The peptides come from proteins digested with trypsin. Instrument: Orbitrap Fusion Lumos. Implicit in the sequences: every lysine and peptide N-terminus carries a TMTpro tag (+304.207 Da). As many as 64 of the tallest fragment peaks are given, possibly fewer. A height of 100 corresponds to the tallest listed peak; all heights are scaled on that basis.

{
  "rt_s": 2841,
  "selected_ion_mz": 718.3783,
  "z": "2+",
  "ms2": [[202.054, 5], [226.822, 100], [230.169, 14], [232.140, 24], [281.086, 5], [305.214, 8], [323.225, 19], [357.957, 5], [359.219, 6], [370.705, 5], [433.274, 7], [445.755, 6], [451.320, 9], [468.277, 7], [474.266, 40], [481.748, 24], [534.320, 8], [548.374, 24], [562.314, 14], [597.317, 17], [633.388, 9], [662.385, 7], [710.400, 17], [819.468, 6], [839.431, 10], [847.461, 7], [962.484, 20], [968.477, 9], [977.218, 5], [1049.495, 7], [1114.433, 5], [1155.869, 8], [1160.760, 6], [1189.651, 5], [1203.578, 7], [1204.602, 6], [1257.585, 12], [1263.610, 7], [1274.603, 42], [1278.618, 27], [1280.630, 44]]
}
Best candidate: YEIHDIEGR (very strong)
Theoretical neutral mass: 1434.7428 Da; Precursor error: -0.5 ppm; Intensity explained: 32%; Measured neutral mass: 1434.742 Da; Stretches of unproven order: I6-E7, G8-R9
Identified fragments:
232.140	y2
305.214	cleaved tag
468.277	b1
474.266	y4
481.748	b5++
597.317	b2
710.400	b3
819.468	a4
839.431	y7
847.461	b4
962.484	b5
968.477	y8
1204.602	b7